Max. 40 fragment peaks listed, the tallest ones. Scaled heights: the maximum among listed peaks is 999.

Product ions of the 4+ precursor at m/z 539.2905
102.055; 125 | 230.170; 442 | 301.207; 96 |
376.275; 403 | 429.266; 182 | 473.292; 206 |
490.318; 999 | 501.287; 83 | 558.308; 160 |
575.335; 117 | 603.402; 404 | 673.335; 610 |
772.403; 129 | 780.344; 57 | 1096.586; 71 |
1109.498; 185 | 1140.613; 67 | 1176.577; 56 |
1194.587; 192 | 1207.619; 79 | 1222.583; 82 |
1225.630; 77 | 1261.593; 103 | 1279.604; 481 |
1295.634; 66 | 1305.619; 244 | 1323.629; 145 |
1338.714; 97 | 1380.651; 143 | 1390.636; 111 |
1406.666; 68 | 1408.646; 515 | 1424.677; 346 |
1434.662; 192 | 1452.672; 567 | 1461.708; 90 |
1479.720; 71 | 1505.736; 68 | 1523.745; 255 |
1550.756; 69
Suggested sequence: (+229.16)-AQEDVLEGLTEVLNK(+229.16), carrying a potassium ion in place of a proton (+37.956 Da) at an undetermined site (90%)
Source protein: Catabolite control protein A (ccpA, P67655)
Residues: 191-205
Identified fragments: y2 490.318 | b4 673.335 | b11 1452.672 | whole tag 230.170 | y3 603.402 | y1 376.275 | a11 1424.677 | b10-H2O 1305.619 | y2-NH3 473.292 | b11-H2O 1434.662 | b8 1109.498 | b2 429.266 | b3 558.308 | b10 1323.629 | b5 772.403 | imm. E 102.055 | b1 301.207 | b9 1222.583

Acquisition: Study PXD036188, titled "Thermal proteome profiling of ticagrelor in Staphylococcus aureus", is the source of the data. Sample: Staphylococcus aureus. The sample: tmt mix: ticagrelor doses and temperatures (2D thermal proteome profiling). Proteins were cut into peptides with trypsin. The instrument used was Q Exactive.